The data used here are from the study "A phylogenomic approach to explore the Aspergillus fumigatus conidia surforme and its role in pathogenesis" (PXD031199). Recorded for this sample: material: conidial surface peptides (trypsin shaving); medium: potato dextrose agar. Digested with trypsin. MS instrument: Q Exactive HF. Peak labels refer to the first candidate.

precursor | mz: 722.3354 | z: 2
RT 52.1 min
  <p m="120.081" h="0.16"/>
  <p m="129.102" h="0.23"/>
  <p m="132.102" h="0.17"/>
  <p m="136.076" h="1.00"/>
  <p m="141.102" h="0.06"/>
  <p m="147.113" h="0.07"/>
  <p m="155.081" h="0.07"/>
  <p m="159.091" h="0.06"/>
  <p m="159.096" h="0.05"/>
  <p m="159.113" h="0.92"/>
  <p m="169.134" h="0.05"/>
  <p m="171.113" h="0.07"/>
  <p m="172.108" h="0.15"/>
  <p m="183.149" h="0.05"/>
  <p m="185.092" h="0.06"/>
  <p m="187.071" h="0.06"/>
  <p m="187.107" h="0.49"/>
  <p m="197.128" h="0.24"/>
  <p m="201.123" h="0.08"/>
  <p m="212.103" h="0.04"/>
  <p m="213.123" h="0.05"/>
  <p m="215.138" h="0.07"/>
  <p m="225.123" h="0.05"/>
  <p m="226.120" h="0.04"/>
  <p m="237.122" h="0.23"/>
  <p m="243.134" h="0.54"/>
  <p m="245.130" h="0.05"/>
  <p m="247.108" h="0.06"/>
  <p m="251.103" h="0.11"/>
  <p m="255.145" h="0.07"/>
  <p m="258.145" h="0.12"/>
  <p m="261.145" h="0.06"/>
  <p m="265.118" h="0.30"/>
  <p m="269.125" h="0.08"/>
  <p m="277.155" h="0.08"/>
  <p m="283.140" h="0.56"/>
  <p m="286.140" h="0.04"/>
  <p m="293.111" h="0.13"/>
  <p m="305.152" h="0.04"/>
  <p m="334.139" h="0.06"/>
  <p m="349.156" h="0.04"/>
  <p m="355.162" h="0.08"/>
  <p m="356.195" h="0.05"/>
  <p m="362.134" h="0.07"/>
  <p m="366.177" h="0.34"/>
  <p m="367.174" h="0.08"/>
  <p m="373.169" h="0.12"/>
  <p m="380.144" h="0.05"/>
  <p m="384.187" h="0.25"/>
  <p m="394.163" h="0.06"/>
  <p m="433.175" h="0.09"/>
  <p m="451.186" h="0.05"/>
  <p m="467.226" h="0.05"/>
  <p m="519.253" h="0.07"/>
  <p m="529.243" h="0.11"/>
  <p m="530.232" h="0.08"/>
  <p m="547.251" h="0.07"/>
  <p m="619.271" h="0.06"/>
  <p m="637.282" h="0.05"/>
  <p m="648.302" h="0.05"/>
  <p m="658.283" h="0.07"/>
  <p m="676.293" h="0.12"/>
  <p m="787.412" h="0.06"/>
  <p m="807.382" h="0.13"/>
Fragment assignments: 132.102 y1 | 136.076 imm. Y | 155.081 int PG | 159.113 a2 | 171.113 int VA | 187.071 int AD | 187.107 b2 | 237.122 int YT-CO | 243.134 y2-H2O | 247.108 int YT-H2O | 258.145 b3 | 261.145 y2 | 265.118 int YT | 283.140 int PGQ | 286.140 int VAD | 293.111 int YE | 355.162 b4-H2O | 362.134 int DYT-H2O | 373.169 b4 | 380.144 int DYT | 384.187 int TPGQ | 394.163 int TYE | 547.251 int PGQTY | 619.271 b6-H2O | 637.282 b6 | 676.293 int PGQTYE | 807.382 y7
Top hit: SVADYTPGQTYEL, firm, 99%
Formula: C64H94N14O24
Calculated monoisotopic mass: 1442.6565 Da
Mass error: -0.2 ppm
Neutral mass: 1442.656 Da
Peptide ends: one end was not made by the enzyme
Order not shown by the fragments: S1-V2, Y5-T6, P7-Y11